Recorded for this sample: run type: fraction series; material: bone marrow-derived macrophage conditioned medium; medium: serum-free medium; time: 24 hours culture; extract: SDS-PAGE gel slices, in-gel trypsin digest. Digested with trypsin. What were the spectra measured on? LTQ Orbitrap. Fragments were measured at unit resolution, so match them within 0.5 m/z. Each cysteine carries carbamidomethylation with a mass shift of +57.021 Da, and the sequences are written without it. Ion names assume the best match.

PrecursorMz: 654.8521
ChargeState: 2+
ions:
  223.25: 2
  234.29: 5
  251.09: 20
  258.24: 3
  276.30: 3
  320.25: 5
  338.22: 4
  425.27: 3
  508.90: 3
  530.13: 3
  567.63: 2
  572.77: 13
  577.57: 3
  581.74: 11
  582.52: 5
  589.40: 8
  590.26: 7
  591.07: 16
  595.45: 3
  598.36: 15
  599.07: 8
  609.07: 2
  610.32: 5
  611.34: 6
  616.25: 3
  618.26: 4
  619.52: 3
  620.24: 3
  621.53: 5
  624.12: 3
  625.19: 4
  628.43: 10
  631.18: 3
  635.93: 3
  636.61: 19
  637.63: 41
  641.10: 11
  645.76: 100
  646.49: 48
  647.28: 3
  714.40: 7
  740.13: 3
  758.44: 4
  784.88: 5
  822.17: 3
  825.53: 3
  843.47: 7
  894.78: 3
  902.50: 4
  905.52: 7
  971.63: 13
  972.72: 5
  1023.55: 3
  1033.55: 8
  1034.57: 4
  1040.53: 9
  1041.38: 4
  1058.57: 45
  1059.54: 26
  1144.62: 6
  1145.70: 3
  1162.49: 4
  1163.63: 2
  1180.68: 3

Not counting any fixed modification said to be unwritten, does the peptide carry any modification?
Modifications to report: none.

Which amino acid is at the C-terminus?
K, lysine.

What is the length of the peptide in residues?
Length: 10 residues.

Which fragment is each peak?
a(2) 223.25 | b(2) 251.09 | y(2)-H2O 258.24 | y(2) 276.30 | b(3)-H2O 320.25 | b(3) 338.22 | b(9)-H2O^2 572.77 | b(9)^2 581.74 | y(9)-H2O^2 589.40 | b(5) 595.45 | y(9)^2 598.36 | prec-H2O^2 645.76 | y(5) 714.40 | b(6) 758.44 | y(6)-H2O 825.53 | y(6) 843.47 | b(7) 905.52 | y(7) 971.63 | y(7) isotope 972.72 | b(8) 1033.55 | b(8) isotope 1034.57 | y(8)-H2O 1040.53 | y(8)-H2O isotope 1041.38 | y(8) 1058.57 | y(8) isotope 1059.54 | b(9)-H2O 1144.62

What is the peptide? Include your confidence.
IHSKEYFKEK, 99%

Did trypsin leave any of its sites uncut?
The peptide has 2, after K4 and K8.

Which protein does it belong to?
Xaa-Pro dipeptidase (Pepd, Q11136), residues 111 to 120.